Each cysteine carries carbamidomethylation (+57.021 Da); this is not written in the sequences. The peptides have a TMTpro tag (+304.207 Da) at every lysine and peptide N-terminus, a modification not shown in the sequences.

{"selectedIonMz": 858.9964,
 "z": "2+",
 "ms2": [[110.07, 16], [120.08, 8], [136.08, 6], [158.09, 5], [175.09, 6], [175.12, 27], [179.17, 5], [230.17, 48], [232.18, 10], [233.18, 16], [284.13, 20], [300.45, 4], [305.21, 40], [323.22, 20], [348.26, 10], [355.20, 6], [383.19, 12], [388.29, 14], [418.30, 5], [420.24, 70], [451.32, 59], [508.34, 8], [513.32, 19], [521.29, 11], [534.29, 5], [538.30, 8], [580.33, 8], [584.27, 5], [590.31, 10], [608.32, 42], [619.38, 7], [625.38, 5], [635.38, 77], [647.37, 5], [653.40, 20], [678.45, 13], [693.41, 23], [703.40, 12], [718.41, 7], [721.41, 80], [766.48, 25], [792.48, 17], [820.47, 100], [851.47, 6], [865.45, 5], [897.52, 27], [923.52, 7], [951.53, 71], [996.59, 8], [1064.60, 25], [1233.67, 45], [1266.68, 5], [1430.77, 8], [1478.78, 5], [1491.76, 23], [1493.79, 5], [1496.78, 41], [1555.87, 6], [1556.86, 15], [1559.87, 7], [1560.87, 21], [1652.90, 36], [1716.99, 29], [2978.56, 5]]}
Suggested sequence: DTSLVMLW[+15.9949]K (prob. 99%)
Monoisotopic mass: 1715.9777 Da
Precursor error: +0.3 ppm
Cleavages seen: 8 of 8
From protein: Myomesin-2 (MYOM2, P54296)
Species: Homo sapiens
Neutral mass: 1715.978 Da
Order taken from the database: none
Peak labels: whole tag (305.21) | b1+ (420.24) | y1+ (451.32) | b2+ (521.29) | a3+ (580.33) | b3-H2O+ (590.31) | b3+ (608.32) | y2-H2O+ (635.38) | y2+ (653.40) | a4+ (693.41) | b4-H2O+ (703.40) | b4+ (721.41) | y3+ (766.48) | a5+ (792.48) | b5+ (820.47) | y4+ (897.52) | y5+ (996.59) | b7+ (1064.60) | b8+ (1266.68) | prec+ (1716.99)

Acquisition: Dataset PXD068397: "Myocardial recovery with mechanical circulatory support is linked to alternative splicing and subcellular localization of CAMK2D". Taxon: Homo sapiens. The digesting enzyme was trypsin. Instrument: Q Exactive HF-X. Multiply charged fragments may be listed at their singly charged m/z, since the data were charge-deconvoluted.